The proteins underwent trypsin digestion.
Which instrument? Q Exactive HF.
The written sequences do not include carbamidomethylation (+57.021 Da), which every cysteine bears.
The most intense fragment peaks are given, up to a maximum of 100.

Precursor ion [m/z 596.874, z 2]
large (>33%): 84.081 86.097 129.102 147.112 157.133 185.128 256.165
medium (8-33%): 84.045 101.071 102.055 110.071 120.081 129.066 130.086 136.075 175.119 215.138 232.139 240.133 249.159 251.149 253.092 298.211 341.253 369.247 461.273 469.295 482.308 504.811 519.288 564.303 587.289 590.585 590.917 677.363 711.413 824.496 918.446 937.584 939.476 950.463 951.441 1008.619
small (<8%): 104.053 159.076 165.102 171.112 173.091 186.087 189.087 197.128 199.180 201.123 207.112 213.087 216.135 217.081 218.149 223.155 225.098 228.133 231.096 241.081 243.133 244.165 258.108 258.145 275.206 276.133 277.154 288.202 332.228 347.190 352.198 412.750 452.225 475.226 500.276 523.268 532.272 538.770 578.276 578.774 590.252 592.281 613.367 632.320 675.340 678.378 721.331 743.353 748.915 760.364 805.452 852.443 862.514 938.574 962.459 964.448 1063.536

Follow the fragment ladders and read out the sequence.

In neutral form, the 2+ precursor at m/z 596.874 has a mass of 1191.733 Da.

y fragments, read from the C-terminus, starting with one water and one proton (19.018):
y1 147.112: +128.094 = K
y2 275.206: +128.094 = K
y3 332.228: +57.022 = G
y4 461.273: +129.045 = E
y6 711.413: +250.140 = a mass that would fit H + L/I
y7 824.496: +113.083 = L/I
y8 937.584: +113.088 = L/I
y9 1008.619: +71.035 = A
Going from the last y ion to the whole peptide (MH+): 184.12 = a mass that would fit A + L/I

The b series goes from the N-terminus, and its starting value is a proton (1.007):
b2 185.128: +184.121 = a mass that would fit A + L/I
b3 256.165: +71.037 = A
b4 369.247: +113.082 = L/I

These steps get as far as <gap 184.121>ALL<gap 250.140>EGKK, leaving the gaps open. I and L are not distinguished.

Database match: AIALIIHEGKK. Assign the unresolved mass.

AI weighs 184.121, for the gap of 184.121.
IH weighs 250.143, for the gap of 250.140.
Its calculated mass is 1191.734 Da, and the precursor gives 1191.733.

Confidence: 0.99
Ion assignments: imm. E-18 at 84.045, imm. K-17 at 84.081, imm. L/I at 86.097, imm. E at 102.055, imm. H at 110.071, y1-18 at 129.102, y1-17 at 130.086, y1 at 147.112, a2 at 157.133, b2 at 185.128, b3 at 256.165, y2 at 275.206, internal IAL at 298.211, y3 at 332.228, a4 at 341.253, b4 at 369.247, y7^2 at 412.750, internal HEGK at 452.225, y4 at 461.273, y8^2 at 469.295, y9^2 at 504.811, y6 at 711.413, y7 at 824.496, y8 at 937.584, y9 at 1008.619
Probable second peptide in the scan: GAEEKLEM(ox)IR, charge 2, m/z 596.31; its peaks: b2 at 129.066, y1 at 175.119, b3 at 258.108, y2 at 288.202, y5 at 677.363, y6 at 805.452, y8 at 1063.536